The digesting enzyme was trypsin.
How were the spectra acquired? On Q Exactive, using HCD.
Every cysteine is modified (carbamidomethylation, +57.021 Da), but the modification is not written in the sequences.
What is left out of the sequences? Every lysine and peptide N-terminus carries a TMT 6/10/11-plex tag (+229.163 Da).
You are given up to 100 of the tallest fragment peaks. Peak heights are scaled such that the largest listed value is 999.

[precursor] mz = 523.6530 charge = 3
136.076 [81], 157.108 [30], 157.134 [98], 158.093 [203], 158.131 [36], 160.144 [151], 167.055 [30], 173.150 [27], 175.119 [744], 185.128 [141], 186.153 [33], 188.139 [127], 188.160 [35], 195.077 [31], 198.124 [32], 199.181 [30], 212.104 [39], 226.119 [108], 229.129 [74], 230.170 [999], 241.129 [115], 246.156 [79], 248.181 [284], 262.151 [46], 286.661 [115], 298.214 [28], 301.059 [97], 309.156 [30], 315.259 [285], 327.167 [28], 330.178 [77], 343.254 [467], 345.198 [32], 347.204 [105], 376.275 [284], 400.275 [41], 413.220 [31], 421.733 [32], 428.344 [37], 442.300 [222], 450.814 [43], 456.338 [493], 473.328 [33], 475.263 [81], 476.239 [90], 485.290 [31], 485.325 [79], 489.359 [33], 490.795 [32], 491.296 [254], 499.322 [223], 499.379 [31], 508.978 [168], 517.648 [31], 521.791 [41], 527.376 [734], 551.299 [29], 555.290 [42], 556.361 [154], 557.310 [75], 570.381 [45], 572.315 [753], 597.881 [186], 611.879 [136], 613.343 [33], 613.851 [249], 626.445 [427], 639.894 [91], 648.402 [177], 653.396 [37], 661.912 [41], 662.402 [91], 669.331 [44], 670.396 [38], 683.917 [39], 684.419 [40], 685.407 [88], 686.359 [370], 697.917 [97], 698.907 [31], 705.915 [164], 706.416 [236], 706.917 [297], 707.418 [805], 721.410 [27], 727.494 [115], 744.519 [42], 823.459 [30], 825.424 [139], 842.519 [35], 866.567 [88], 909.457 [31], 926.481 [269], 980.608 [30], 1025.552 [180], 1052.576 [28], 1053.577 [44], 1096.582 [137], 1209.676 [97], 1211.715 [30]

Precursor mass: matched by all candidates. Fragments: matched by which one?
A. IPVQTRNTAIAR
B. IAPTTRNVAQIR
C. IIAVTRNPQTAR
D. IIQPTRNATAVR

C

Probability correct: 99%
Marked peaks:
mz,ion
157.108,y1-H2O
157.134,internal IA-CO
158.093,y1-NH3
175.119,y1
185.128,internal IA
198.124,internal PQ-CO
212.104,internal NP
226.119,internal PQ
229.129,y2-NH3
230.170,whole tag
246.156,y2
286.661,y5++
309.156,internal PQT-H2O
315.259,a1
327.167,internal PQT
330.178,y3-NH3
343.254,b1
347.204,y3
413.220,y7-NH3++
421.733,y7++
428.344,a2
442.300,b6++
456.338,b2
475.263,y4
499.322,b7++
499.379,a3
517.648,precursor-H2O+++
521.791,y9++
527.376,b3
555.290,y5-NH3
557.310,y10++
572.315,y5
611.879,b9++
613.851,y11++
626.445,b4
653.396,b10-H2O++
662.402,b10++
669.331,y6-NH3
686.359,y6
697.917,b11++
727.494,b5
866.567,b6-NH3
926.481,y8-NH3
980.608,b7-NH3
1025.552,y9-NH3
1096.582,y10-NH3
1209.676,y11-NH3